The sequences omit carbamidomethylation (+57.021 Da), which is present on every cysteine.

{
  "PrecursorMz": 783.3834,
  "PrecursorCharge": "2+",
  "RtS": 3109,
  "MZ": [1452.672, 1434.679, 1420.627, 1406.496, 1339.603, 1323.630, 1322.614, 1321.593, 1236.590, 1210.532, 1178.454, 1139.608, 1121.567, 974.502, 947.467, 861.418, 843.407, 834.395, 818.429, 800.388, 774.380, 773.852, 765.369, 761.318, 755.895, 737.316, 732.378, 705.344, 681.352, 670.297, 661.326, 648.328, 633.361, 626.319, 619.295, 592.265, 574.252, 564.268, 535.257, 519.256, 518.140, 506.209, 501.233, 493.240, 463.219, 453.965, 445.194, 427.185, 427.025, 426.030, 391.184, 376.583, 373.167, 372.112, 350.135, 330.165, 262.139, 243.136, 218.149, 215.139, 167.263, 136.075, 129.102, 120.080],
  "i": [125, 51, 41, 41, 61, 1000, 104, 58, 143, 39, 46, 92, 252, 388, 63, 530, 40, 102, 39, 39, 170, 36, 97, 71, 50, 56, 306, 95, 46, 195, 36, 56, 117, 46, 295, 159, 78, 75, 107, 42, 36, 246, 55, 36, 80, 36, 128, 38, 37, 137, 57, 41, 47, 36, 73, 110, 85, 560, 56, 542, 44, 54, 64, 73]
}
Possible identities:
1. LESDFLEIIDEDK, probability 0.99
PTMs: none | Elemental formula: C69H108N14O27 | Precursor error: +0.9 ppm | Explained intensity: 74% | Residues the ladder does not order: D12-K13
Fragment annotation: y2 262.14; y3 391.18; y4 506.21; y5 619.30; y6 732.38; y7 861.42; y8 974.50; y9 1121.57; y10 1236.59; y11 1323.63; y12 1452.67; b2 243.14; b3 330.17; b4 445.19; b5 592.27; b6 705.34; b7 834.40; b8 947.47; y1-H2O 129.10; y3-H2O 373.17; y7-H2O 843.41; y12-H2O 1434.68; b4-H2O 427.19; b5-H2O 574.25; a2 215.14; a5 564.27; precursor-H2O++ 774.38; int. SDF 350.14; int. SDFL 463.22; imm(F) 120.08

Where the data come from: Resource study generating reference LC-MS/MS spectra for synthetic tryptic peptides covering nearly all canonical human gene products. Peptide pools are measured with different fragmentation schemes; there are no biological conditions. Sample conditions: run type: standard. The fragmentation method was HCD. The peptides are synthetic standards.